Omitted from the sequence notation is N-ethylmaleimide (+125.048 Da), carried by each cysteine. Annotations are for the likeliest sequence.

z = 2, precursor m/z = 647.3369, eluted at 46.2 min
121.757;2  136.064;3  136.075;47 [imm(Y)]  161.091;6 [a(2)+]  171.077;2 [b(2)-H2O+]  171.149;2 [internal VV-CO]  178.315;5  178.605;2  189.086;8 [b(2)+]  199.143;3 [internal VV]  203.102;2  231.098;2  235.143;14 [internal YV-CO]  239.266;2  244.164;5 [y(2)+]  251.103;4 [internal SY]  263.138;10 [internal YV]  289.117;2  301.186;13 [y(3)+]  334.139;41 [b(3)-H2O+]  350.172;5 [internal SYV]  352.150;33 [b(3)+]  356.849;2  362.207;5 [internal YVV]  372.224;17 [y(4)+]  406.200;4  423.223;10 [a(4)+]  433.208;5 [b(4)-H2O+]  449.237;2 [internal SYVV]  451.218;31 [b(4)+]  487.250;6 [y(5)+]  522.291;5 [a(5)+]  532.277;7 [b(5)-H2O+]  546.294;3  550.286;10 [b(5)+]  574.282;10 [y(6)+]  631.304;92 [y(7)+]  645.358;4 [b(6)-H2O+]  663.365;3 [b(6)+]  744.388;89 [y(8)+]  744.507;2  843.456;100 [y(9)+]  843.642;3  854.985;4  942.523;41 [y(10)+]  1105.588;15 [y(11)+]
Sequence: TSYVVLGSDAGPK
ID confidence: very high, 99%
Precursor error: -1.5 ppm
Share of listed intensity explained: 95%
Measured neutral mass: 1292.659 Da

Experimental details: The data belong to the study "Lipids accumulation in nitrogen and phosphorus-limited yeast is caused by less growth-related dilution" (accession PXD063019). Species listed for the study: Yarrowia lipolytica and Rhodotorula toruloides. Digestion enzyme: trypsin. Dissociation method: HCD.